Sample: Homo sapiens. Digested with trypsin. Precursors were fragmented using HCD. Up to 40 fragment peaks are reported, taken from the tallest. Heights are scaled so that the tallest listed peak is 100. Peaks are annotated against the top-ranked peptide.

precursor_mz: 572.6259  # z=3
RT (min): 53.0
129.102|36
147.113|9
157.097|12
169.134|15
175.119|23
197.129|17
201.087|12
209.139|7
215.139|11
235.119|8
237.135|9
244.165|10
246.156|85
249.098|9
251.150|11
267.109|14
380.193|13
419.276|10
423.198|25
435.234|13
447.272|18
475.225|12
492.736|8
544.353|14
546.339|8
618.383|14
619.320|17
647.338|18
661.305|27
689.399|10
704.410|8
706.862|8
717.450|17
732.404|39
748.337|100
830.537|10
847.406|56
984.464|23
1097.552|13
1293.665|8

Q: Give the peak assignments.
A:
129.102: a(1)
157.097: b(1)
169.134: internal-PV-CO
175.119: y(1)
197.129: internal-PV
209.139: internal-HV-CO
235.119: internal-HP
237.135: internal-HV
246.156: y(2)
249.098: internal-EH-H2O
251.150: internal-LH
267.109: internal-EH
423.198: b(3)
435.234: b(7) 2+
447.272: internal-HPVL
475.225: y(4)
492.736: y(8) 2+
546.339: internal-PVLHV
619.320: b(5)
647.338: y(11) 2+
661.305: y(5)
704.410: a(6)
706.862: y(12)-H2O 2+
732.404: b(6)
748.337: y(6)
847.406: y(7)
984.464: y(8)
1097.552: y(9)
1293.665: y(11)

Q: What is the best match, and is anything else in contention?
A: (carb)-LEHPVLHVSWNDAR
Confidence: 99%

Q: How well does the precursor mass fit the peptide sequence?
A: From the calculated m/z, 572.6253, an error of +1.1 ppm follows.